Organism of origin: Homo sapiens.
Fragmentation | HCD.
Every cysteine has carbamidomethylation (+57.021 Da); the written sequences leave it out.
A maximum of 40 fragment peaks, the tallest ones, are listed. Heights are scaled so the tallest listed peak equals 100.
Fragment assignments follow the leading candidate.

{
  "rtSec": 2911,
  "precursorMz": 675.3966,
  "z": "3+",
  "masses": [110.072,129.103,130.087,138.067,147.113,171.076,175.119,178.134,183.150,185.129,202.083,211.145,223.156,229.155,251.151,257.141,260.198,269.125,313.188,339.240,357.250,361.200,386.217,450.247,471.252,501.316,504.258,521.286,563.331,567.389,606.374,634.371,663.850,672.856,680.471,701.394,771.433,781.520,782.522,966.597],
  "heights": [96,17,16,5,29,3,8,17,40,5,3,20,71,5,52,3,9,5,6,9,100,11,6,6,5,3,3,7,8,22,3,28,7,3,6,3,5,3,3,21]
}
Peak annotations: 147.113 is y1, 260.198 is y2, 357.250 is y3, 567.389 is y5, 680.471 is y6, 781.520 is y7, 966.597 is y9, 251.151 is b2, 450.247 is b4, 563.331 is b5, 634.371 is b6, 771.433 is b7, 386.217 is b7^2, 672.856 is b13^2, 129.103 is y1-18, 130.087 is y1-17, 339.240 is y3-18, 361.200 is b3-18, 471.252 is b9-18^2, 663.850 is b13-18^2, 223.156 is a2, 606.374 is a6, 183.150 is internal LP-28, 185.129 is internal AL, 211.145 is internal LP, 313.188 is internal IQA, 110.072 is imm. H
Rank 1: HIQALAHSTVGQTLPIPLK (0.99)
Elemental formula: C92H154N26O25
Calculated mass: 2023.1578 Da
Precursor error: +5.0 ppm
Source protein: Glucokinase regulatory protein (GCKR, Q14397)
Residues whose order the peaks leave open: H1-I2, Q3-A4, S8-V10, G11-Q12, P15-I16